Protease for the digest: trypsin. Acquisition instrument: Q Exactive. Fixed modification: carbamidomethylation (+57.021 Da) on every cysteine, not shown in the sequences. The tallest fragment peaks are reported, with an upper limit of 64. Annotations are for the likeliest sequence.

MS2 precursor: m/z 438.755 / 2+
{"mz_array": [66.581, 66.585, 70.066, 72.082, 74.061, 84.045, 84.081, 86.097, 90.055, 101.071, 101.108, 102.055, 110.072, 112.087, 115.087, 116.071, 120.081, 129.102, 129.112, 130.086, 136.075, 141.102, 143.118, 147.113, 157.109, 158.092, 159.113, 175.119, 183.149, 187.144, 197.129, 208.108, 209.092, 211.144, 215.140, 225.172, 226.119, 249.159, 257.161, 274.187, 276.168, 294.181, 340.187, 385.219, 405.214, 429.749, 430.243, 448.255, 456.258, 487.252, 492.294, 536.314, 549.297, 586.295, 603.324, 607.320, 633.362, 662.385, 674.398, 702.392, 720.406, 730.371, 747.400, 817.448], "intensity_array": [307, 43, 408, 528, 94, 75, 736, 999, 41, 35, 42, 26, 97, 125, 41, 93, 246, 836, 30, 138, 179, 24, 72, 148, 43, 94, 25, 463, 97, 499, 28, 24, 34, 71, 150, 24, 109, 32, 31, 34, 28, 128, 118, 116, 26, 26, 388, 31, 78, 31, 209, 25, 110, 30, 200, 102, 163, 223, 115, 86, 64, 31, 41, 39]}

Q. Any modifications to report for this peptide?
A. No.

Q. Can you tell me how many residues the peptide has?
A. Length: 7 residues.

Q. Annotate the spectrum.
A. 86.10 is Imm-L/I | 72.08 is Imm-V | 175.12 is y1 | 430.24 is p-NH3²⁺ | 120.08 is Imm-F | 492.29 is y4 | 603.32 is b5 | 112.09 is Imm-R-NH3 | 385.22 is b3 | 674.40 is a6 | 607.32 is y5 | 158.09 is y1-NH3 | 702.39 is b6 | 456.26 is b4 | 720.41 is y6 | 157.11 is y1-H2O | 274.19 is y2 | 257.16 is y2-NH3 | 129.11 is a1 | 586.30 is b5-NH3 | 429.75 is p-H2O²⁺

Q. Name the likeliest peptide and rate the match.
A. RIDAFVR, probability 0.99

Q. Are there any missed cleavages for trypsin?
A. The peptide has 1, after R1.

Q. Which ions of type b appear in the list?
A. b3, b4, b5 and b6.

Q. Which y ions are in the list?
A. y1, y2, y4, y5 and y6.

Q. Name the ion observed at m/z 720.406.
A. mz=720.406; ion=y6; description=the last 6 residues (IDAFVR), charge 1+